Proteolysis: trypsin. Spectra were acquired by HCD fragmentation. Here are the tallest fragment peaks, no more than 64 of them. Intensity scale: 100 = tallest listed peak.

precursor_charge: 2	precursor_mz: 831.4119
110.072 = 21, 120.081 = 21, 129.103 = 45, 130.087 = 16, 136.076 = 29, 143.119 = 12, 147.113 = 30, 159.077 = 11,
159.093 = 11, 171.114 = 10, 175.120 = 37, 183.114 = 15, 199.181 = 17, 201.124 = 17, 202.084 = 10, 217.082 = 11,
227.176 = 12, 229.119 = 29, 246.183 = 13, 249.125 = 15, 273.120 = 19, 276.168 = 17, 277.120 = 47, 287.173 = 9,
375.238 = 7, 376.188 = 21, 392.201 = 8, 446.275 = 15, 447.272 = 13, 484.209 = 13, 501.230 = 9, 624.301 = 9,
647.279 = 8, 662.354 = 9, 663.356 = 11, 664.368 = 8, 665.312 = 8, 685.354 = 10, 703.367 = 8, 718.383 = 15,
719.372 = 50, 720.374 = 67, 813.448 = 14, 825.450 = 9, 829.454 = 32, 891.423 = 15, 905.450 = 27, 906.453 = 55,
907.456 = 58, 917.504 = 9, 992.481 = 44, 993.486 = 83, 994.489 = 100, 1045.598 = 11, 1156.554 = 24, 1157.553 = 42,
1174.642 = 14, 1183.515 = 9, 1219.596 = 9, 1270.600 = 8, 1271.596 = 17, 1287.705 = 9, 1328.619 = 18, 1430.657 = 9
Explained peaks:
129.103 → y1-H2O
130.087 → y1-NH3
147.113 → y1
202.084 → b3
392.201 → y3
905.450 → y8
992.481 → y9
1157.553 → b13
1219.596 → y12
Ranked matches: {"SGGIQGGISN(deam)GEVINMK": "65%", "something else": "35%"}
Precursor neutral mass: 1660.809 Da